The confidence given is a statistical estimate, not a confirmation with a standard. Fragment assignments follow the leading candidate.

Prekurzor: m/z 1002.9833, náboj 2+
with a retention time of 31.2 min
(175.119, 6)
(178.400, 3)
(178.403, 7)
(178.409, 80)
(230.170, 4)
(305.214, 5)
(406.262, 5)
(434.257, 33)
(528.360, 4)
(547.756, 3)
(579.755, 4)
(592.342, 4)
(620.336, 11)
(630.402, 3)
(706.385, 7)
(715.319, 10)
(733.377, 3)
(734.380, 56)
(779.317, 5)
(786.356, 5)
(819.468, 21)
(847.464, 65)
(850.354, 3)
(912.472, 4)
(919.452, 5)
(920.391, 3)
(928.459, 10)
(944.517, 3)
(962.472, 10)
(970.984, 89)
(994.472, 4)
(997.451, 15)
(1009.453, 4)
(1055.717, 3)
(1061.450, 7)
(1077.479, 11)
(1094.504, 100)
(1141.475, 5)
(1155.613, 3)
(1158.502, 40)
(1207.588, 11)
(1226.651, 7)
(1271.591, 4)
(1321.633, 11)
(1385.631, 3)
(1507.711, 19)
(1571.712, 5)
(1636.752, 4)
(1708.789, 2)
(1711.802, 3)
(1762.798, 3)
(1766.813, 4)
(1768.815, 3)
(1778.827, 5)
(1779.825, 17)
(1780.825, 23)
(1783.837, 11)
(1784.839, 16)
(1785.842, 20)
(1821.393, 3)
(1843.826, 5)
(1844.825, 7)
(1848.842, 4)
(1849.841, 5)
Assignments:
m/z 175.119: y1
m/z 305.214: tag ion
m/z 406.262: a1
m/z 434.257: b1
m/z 547.756: y10-64^2
m/z 579.755: y10^2
m/z 592.342: a2
m/z 620.336: b2
m/z 706.385: a3
m/z 715.319: y6-64
m/z 734.380: b3
m/z 779.317: y6
m/z 786.356: y13^2
m/z 819.468: a4
m/z 847.464: b4
m/z 850.354: y7
m/z 944.517: b5
m/z 970.984: precursor-64^2
m/z 994.472: precursor-17^2
m/z 997.451: y9-64
m/z 1061.450: y9
m/z 1094.504: y10-64
m/z 1141.475: y10-17
m/z 1155.613: b7
m/z 1158.502: y10
m/z 1207.588: y11-64
m/z 1226.651: b8
m/z 1271.591: y11
m/z 1321.633: y12-64
m/z 1385.631: y12
m/z 1507.711: y13-64
m/z 1571.712: y13
Best hit: [+304.2071]-EWNLPPNAPAC[+57.0215]M[+15.9949]ER 99%
Modifications: a TMTpro tag on the N-terminus, carbamidomethylation on C11 and oxidation on M12 | Formula: C80[13C]7H134N22[15N]2O26S2 | Monoisotopic mass: 2003.9518 Da | Explained intensity: 66% | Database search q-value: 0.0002 | Protein's organism: Homo sapiens | Order not fixed by the main ion series: P6-N7, P9-E13

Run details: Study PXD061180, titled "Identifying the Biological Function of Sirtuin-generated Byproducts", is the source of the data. Sample: Homo sapiens. Recorded for this sample: strain: HCT116; material: cell lysate; extract: soluble fraction after 48-58 °C heat gradient; multiplexed treatments: water control, O-acetyl-ADP-ribose, ADP-ribose, nicotinamide, NAD, AMP (1 mM each). Digestion of the proteins employed trypsin. Run on Orbitrap Fusion Lumos, fragmented with HCD.